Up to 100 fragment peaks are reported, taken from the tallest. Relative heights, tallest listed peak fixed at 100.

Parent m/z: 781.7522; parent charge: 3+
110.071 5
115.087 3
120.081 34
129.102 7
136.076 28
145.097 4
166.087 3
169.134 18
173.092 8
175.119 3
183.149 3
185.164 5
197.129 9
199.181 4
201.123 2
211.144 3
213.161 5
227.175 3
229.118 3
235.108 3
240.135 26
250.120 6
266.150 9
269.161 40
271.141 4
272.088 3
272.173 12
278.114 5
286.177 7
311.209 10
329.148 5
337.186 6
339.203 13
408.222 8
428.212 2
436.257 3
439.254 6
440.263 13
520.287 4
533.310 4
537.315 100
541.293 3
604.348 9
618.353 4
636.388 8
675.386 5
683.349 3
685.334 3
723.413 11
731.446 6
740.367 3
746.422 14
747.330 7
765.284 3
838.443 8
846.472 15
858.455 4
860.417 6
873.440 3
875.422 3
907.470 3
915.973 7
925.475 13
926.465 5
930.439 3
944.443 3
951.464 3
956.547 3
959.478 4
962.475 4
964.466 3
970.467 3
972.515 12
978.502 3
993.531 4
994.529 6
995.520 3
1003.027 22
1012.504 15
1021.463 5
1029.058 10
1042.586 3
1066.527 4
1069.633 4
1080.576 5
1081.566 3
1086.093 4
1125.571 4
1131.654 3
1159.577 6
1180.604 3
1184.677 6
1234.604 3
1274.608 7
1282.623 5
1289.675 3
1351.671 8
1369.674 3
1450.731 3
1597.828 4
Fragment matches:
mz,ion
115.087,a2
120.081,imm F
169.134,int(PV-CO)
175.119,y1
183.149,int(PL-CO)
197.129,int(PV)
199.181,int(LL-CO)
201.123,int(LD-CO)
211.144,int(PL)
227.175,int(LL)
229.118,int(LD)
235.108,int(FS)
240.135,b3
266.150,int(PPA)
269.161,y5++
272.173,y2
311.209,a4
337.186,int(PPAA)
339.203,b4
408.222,int(PPAAA)
436.257,b5
439.254,int(PLLD)
440.263,y4
520.287,y5-NH3
533.310,b6
537.315,y5
604.348,b7
636.388,y6
675.386,b8
723.413,y7
746.422,b9
838.443,y8
907.470,y9-H2O
925.475,y9
1003.027,y20++
1012.504,y10
1159.577,y11
1184.677,b13
1274.608,y12
1369.674,y13-H2O
1597.828,y15
Best hit: AAPVPPAAAPLLDFSSDSVPPAPR [almost certain, 99%]
Modified residues: none | Calculated mass: 2342.2270 Da | Precursor error: +3.3 ppm | Intensity explained: 62% | Protein match: Reticulon-4 (Rtn4, Q99P72) | Residues: 66-89 | Species: Mus musculus

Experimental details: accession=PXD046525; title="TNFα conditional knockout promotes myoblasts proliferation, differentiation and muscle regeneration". Derived from Mus musculus. The study asks how loss of TNFα in muscle affects myoblast differentiation and which proteins in the TNFα pathway change. Primary myoblasts from floxed control and TNFα conditional knockout mice were differentiated for 2 days, and their nuclear and cytoplasmic proteins were profiled separately. Peptides were produced with trypsin as the protease. Mass spectrometer Orbitrap Exploris 480, fragmentation HCD.